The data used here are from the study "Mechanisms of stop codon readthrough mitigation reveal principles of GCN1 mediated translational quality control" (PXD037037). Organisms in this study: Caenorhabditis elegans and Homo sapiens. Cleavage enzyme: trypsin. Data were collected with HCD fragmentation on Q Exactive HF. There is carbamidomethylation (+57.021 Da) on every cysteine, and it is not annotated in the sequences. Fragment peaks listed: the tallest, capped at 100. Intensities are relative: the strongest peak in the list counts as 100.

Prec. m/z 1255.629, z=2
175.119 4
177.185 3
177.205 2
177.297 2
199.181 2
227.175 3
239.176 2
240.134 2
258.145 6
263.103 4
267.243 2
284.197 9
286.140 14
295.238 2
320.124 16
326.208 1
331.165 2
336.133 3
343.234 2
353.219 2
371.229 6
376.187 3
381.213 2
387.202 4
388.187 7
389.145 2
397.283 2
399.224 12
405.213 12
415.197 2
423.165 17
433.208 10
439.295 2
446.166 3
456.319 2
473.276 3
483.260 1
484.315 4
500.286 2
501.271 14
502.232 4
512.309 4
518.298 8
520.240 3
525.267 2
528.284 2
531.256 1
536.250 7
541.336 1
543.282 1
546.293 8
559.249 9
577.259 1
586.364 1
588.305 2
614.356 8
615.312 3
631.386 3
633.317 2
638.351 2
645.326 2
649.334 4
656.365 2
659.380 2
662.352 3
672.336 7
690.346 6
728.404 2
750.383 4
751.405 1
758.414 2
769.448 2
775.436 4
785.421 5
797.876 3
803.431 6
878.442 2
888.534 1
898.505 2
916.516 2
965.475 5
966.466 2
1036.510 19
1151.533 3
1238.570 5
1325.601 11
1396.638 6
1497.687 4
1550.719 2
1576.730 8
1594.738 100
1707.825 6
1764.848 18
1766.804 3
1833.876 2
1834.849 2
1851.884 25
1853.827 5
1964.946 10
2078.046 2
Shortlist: none found